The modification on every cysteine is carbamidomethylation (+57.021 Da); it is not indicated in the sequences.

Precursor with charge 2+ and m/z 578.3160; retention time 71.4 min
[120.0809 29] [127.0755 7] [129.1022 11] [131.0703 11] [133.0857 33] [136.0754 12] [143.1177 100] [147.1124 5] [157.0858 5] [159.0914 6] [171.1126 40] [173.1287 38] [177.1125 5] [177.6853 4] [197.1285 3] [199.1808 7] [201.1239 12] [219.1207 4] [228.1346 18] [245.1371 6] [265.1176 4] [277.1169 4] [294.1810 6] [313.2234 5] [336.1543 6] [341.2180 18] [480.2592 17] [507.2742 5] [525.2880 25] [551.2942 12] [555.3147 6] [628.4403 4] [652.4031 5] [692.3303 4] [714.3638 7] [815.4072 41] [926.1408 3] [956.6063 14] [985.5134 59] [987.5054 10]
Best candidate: AVGITYAWFK 0.99
Mods: none | Formula: C58H82N12O13 | Monoisotopic mass: 1154.6124 Da | Precursor mass error: +4.3 ppm | Cleavages seen: 8 of 9 | Source protein: Dolichyl pyrophosphate Glc1Man9GlcNAc2 alpha-1,3-glucosyltransferase (ALG8, Q9BVK2) | Organism: Homo sapiens | Stretches of unproven order: A1-V2
Peak identities:
[120.0809 29][F immonium] [127.0755 7][n/a] [129.1022 11][y1-H2O] [131.0703 11][n/a] [133.0857 33][n/a] [136.0754 12][Y immonium] [143.1177 100][a2] [147.1124 5][y1] [157.0858 5][n/a] [159.0914 6][W immonium] [171.1126 40][b2] [173.1287 38][n/a] [177.1125 5][n/a] [177.6853 4][n/a] [197.1285 3][n/a] [199.1808 7][n/a] [201.1239 12][n/a] [219.1207 4][n/a] [228.1346 18][b3] [245.1371 6][n/a] [265.1176 4][int TY] [277.1169 4][n/a] [294.1810 6][y2] [313.2234 5][a4] [336.1543 6][int TYA] [341.2180 18][b4] [480.2592 17][y3] [507.2742 5][n/a] [525.2880 25][n/a] [551.2942 12][y4] [555.3147 6][n/a] [628.4403 4][n/a] [652.4031 5][n/a] [692.3303 4][n/a] [714.3638 7][y5] [815.4072 41][y6] [926.1408 3][n/a] [956.6063 14][n/a] [985.5134 59][y8] [987.5054 10][n/a]

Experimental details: Organism of origin: Homo sapiens. Recorded for this sample: strain: SUP-B15; material: cells; extract: HLA class I bound peptides (immunoprecipitation); method: Q Exactive. Ions fragmented via HCD.